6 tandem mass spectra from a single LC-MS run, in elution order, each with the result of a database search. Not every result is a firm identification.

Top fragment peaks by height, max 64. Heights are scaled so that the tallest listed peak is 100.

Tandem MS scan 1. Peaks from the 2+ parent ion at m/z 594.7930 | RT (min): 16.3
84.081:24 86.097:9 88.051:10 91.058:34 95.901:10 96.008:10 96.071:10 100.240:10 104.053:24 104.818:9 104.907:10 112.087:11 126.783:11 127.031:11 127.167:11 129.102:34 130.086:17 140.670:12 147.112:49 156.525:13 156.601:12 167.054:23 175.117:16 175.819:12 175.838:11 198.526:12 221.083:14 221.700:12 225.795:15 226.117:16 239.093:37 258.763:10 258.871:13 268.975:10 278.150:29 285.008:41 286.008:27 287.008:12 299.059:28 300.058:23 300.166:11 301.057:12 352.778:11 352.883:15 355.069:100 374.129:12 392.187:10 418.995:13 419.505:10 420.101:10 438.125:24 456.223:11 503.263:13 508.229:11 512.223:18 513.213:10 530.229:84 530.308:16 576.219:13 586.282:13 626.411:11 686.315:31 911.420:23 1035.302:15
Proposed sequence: GGTRGQEPQMK
Est. probability: 90%
Modifications: none
Backbone bonds with an ion: 4 of 10
Protein match: Transcription factor BTF3 (BTF3, P20290)
Protein positions: 36-46
Observed mass: 1187.571 Da
Ion assignments: [(147.11, "y1"), (278.15, "y2"), (503.26, "y4"), (686.32, "b7"), (392.19, "b8²⁺"), (911.42, "b9"), (456.22, "b9²⁺"), (129.10, "y1-H2O"), (130.09, "y1-NH3"), (513.21, "b10-NH3²⁺"), (586.28, "p-NH3²⁺"), (84.08, "Imm-K-NH3"), (104.05, "Imm-M"), (112.09, "Imm-R-NH3")]

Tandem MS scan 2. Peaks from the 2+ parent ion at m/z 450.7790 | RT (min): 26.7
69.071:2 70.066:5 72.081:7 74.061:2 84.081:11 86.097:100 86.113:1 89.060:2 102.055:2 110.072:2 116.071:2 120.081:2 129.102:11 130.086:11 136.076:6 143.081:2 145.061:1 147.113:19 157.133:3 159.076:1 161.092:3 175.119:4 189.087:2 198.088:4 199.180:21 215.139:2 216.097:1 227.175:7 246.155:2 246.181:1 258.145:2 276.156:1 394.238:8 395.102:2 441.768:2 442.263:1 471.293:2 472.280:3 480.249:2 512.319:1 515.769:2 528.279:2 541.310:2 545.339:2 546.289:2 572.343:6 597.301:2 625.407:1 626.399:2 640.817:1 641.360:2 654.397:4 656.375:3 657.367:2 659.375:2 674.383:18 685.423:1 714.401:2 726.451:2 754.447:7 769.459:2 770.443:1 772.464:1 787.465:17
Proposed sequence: ILERLEK
Est. probability: 98%
Modifications: none
Backbone bonds with an ion: 6 of 6
Observed mass: 899.543 Da
Ion assignments: [(147.11, "y1"), (276.16, "y2"), (545.34, "y4"), (674.38, "y5"), (787.47, "y6"), (394.24, "y6²⁺"), (227.18, "b2"), (512.32, "b4"), (625.41, "b5"), (754.45, "b6"), (129.10, "y1-H2O"), (130.09, "y1-NH3"), (258.15, "y2-H2O"), (656.38, "y5-H2O"), (769.46, "y6-H2O"), (770.44, "y6-NH3"), (199.18, "a2"), (726.45, "a6"), (442.26, "p-NH3²⁺"), (528.28, "internal-ERLE"), (84.08, "Imm-K-NH3"), (86.10, "Imm-L/I"), (102.06, "Imm-E")]

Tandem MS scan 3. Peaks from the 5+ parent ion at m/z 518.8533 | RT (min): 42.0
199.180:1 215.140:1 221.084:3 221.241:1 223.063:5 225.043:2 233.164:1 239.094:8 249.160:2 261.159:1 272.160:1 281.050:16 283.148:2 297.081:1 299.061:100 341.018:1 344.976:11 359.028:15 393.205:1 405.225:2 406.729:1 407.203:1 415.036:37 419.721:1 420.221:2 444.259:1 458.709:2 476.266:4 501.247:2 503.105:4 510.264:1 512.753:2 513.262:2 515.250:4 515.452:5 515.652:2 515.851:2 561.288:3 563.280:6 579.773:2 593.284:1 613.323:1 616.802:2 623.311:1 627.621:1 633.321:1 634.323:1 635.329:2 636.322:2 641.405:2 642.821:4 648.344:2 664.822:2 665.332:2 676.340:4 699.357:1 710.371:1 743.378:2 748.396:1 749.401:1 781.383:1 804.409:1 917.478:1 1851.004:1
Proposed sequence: YRDAGLHCLELGHTGEAGPHAMVR
Est. probability: 90%
Modifications: none
Backbone bonds with an ion: 14 of 23
Protein match: Phosphoribosylformylglycinamidine synthase (PFAS, O15067)
Protein positions: 968-991
Observed mass: 2589.230 Da
Ion assignments: [(405.23, "y3"), (476.27, "y4"), (613.32, "y5"), (710.37, "y6"), (419.72, "y8²⁺"), (512.75, "y10²⁺"), (563.28, "y11²⁺"), (781.38, "y15²⁺"), (593.28, "y17³⁺"), (676.34, "b6"), (407.20, "b7²⁺"), (458.71, "b8²⁺"), (515.25, "b9²⁺"), (579.77, "b10²⁺"), (636.32, "b11²⁺"), (664.82, "b12²⁺"), (627.62, "b18³⁺"), (648.34, "a6"), (515.45, "p-NH3⁵⁺"), (515.65, "p-NH3⁵⁺+i"), (515.85, "p-NH3⁵⁺+2i")]

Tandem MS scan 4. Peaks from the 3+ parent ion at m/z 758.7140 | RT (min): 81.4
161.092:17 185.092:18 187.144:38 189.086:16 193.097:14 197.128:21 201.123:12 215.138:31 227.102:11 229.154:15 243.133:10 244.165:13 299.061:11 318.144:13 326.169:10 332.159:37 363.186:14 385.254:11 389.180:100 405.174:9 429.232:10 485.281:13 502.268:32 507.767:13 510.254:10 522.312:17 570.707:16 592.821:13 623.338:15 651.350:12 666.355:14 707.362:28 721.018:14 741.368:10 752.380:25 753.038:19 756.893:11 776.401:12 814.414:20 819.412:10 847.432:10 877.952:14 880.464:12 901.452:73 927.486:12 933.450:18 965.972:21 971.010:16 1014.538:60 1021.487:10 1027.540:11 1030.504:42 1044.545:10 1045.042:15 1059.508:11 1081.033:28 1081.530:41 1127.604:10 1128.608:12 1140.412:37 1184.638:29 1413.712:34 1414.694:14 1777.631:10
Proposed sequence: LTEEGERMLSTFKELFSEK
Est. probability: 99%
Modifications: none
Backbone bonds with an ion: 11 of 18
Protein match: Gem-associated protein 5 (GEMIN5, Q8TEQ6)
Protein positions: 1345-1363
Observed mass: 2273.120 Da
Ion assignments: [(363.19, "y3"), (510.25, "y4"), (623.34, "y5"), (752.38, "y6"), (880.46, "y7"), (1027.54, "y8"), (901.45, "y15²⁺"), (965.97, "y16²⁺"), (1030.50, "y17²⁺"), (1081.03, "y18²⁺"), (721.02, "y18³⁺"), (215.14, "b2"), (1059.51, "b9"), (1021.49, "y17-H2O²⁺"), (197.13, "b2-H2O"), (326.17, "b3-H2O"), (187.14, "a2"), (753.04, "p-NH3³⁺"), (1081.53, "y18²⁺+i")]

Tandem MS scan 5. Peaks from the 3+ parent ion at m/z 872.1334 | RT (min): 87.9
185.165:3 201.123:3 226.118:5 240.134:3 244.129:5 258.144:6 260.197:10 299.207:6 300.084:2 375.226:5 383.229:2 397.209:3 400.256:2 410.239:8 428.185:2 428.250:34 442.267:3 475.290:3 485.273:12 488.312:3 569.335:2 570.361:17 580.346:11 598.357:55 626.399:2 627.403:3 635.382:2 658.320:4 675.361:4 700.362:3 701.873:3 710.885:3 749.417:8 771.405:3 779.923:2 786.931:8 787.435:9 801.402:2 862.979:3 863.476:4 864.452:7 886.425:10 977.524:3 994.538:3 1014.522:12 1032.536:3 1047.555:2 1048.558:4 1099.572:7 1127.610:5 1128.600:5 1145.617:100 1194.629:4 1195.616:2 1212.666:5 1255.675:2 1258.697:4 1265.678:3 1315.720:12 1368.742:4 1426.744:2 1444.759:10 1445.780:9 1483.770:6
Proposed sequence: SRVDLSNVLDLHAFDSLSGISLQK
Est. probability: 90%
Modifications: none
Backbone bonds with an ion: 6 of 23
Observed mass: 2613.378 Da
Ion assignments: [(475.29, "y4"), (1047.56, "y10"), (1194.63, "y11"), (1265.68, "y12"), (701.87, "y13²⁺"), (1099.57, "b10"), (1212.67, "b11"), (675.36, "b12²⁺"), (710.89, "b13²⁺"), (258.14, "y2-NH3"), (570.36, "y5-H2O"), (749.42, "y14-H2O²⁺"), (863.48, "y16-H2O²⁺"), (1127.61, "y21-H2O²⁺"), (1255.68, "y23-NH3²⁺"), (1195.62, "b11-NH3")]

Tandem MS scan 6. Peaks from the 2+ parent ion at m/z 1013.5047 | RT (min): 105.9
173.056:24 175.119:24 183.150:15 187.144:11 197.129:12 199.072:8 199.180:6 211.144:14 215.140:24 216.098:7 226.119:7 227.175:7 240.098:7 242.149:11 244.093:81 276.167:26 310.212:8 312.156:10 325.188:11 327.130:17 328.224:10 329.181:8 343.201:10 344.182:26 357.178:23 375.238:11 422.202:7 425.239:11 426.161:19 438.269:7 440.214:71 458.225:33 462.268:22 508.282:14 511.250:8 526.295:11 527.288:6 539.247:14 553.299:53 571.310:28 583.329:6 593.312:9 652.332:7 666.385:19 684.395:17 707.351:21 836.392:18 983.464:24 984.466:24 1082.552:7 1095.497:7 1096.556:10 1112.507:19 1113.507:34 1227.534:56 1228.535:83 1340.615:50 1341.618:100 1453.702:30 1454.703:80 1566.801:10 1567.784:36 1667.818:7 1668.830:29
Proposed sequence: (-17.03)-QQADIIFMPYNYLLDAK
Est. probability: 60%
Observed mass: 2024.995 Da
Ion assignments: [(1096.56, "y9"), (240.10, "b2"), (426.16, "b4"), (539.25, "b5"), (652.33, "b6"), (511.25, "a5")]

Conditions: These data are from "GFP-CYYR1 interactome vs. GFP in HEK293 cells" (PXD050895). Sampled organism(s): Homo sapiens. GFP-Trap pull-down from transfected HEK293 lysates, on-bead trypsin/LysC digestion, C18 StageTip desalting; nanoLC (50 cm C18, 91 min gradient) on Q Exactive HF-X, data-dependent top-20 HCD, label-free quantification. The sample: strain: HEK293; material: cell lysate; extract: GFP-Trap affinity pull-down. The proteins had been digested by trypsin. The instrument was Q Exactive HF-X, and the fragmentation method was HCD.